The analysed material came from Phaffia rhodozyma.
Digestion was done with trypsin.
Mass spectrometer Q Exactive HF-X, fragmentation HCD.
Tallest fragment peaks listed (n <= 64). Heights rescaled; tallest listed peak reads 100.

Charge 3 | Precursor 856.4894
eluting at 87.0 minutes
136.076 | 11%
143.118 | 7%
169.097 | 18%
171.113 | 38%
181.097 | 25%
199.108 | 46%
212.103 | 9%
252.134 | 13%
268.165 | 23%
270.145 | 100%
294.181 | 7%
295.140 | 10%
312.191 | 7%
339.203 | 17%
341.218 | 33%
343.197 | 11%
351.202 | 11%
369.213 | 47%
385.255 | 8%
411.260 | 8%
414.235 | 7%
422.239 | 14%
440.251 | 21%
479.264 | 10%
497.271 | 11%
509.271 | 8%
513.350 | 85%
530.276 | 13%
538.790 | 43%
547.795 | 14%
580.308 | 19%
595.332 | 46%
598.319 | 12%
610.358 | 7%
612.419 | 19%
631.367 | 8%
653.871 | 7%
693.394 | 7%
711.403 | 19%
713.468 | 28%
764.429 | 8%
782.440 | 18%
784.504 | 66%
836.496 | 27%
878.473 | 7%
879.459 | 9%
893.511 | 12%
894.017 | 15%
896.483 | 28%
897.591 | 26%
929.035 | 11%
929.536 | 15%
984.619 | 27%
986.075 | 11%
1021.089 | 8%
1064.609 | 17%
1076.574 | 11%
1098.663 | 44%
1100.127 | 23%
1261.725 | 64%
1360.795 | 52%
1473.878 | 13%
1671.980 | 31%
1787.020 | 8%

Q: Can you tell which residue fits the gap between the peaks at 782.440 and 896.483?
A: A gap of 114.043 fits asparagine (N), residue mass 114.043.

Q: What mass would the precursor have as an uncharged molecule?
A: With 1.00728 as the proton mass, (m/z − 1.00728) × 3 = 2566.446 Da.

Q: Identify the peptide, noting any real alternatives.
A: TPAVASALANPTIVYNSIATVPLRK
Match confidence: 0.98

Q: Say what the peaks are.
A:
136.076: imm Y
169.097: int(PA)
171.113: a2
181.097: b2-H2O
199.108: b2
212.103: int(NP)
252.134: b3-H2O
268.165: int(PAV)
270.145: b3
294.181: int(PTI-H2O)
312.191: int(PTI)
339.203: int(PAVA)
341.218: a4
343.197: int(ASAL)
351.202: b4-H2O
369.213: b4
411.260: int(PTIV)
422.239: b5-H2O
440.251: b5
497.271: int(PAVASA)
509.271: b6-H2O
513.350: y4
580.308: b7-H2O
598.319: b7
612.419: y5
631.367: y11^2+
693.394: b8-H2O
711.403: b8
713.468: y6
764.429: b9-H2O
782.440: b9
784.504: y7
836.496: y15^2+
878.473: b10-H2O
879.459: b10-NH3
893.511: y16^2+
894.017: y16^2+ isotope
896.483: b10
897.591: y8
929.035: y17^2+
929.536: y17^2+ isotope
984.619: y9
1021.089: y19^2+
1064.609: y20^2+
1076.574: b12-H2O
1098.663: y10
1100.127: y21^2+
1261.725: y11
1360.795: y12
1473.878: y13
1671.980: y15

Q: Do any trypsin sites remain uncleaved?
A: 1 left uncut: after R24.

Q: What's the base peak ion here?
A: For m/z 270.145, the assignment is b3: the first 3 residues (TPA), charge 1+.

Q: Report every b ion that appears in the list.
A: b2, b3, b4, b5, b7, b8, b9 and b10.

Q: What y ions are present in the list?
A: y4, y5, y6, y7, y8, y9, y10, y11, y12, y13, y15, y16, y17, y19, y20 and y21.